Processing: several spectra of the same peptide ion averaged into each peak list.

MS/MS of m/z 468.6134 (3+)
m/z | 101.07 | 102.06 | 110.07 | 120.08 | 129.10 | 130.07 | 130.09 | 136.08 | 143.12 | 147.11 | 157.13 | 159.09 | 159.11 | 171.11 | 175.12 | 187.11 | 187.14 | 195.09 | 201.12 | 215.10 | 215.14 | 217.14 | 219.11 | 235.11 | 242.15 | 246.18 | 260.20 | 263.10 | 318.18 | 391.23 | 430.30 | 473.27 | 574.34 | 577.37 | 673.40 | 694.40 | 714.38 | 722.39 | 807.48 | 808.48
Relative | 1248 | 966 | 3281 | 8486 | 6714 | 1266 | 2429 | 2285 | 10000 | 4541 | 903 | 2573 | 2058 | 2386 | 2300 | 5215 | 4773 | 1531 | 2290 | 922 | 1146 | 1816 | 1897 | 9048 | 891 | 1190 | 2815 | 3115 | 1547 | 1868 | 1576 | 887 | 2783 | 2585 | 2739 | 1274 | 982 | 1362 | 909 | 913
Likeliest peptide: TLKEQNIFAVLK, 99%
Modified residues: none; Elemental formula: C65H110N16O18; Monoisotopic mass: 1402.8184 Da; Share of listed intensity explained: 37%; Bond coverage: 6 of 11; Protein: Kdo(2)-lipid A phosphoethanolamine 7''-transferase (eptB, P37661); Stretches of unproven order: T1-L2, K3-N6, A9-V10
Explained peaks: 101.07 -> immonium Q, 102.06 -> immonium E, 120.08 -> immonium F, 129.10 -> y1-18, 130.09 -> y1-17, 147.11 -> y1, 187.14 -> a2, 215.14 -> b2, 260.20 -> y2, 318.18 -> internal FAV, 430.30 -> y4, 577.37 -> y5, 714.38 -> b6

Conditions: Material from Escherichia coli was analysed. Spectra were acquired by HCD fragmentation.